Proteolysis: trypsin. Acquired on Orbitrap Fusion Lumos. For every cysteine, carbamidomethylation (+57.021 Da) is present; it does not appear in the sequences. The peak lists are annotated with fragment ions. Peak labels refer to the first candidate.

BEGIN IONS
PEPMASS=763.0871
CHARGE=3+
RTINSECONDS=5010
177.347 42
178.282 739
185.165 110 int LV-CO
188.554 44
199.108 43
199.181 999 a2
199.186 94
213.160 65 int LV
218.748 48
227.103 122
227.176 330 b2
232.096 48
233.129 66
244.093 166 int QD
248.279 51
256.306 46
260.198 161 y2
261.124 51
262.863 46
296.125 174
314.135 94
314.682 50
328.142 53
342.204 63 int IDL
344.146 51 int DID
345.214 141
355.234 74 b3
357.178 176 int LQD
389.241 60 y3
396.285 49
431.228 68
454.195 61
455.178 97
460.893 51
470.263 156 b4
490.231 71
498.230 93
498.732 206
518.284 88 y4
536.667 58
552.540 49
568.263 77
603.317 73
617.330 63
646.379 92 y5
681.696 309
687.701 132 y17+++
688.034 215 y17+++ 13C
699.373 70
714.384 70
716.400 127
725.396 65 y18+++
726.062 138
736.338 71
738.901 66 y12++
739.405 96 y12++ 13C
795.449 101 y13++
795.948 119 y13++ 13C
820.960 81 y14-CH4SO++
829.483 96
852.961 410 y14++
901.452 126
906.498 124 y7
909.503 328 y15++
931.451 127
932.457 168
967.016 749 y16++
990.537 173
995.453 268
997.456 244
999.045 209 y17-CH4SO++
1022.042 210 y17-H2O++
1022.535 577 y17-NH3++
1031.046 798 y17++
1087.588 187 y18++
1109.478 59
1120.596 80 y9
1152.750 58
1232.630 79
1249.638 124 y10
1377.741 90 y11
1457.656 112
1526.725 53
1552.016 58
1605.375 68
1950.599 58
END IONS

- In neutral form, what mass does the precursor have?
  It comes to 2286.239 Da, via (m/z − 1.00728) × 3.

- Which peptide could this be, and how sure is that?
  - LLQDIDLVKEVDM[Oxidation]LKEELK - very high, 99%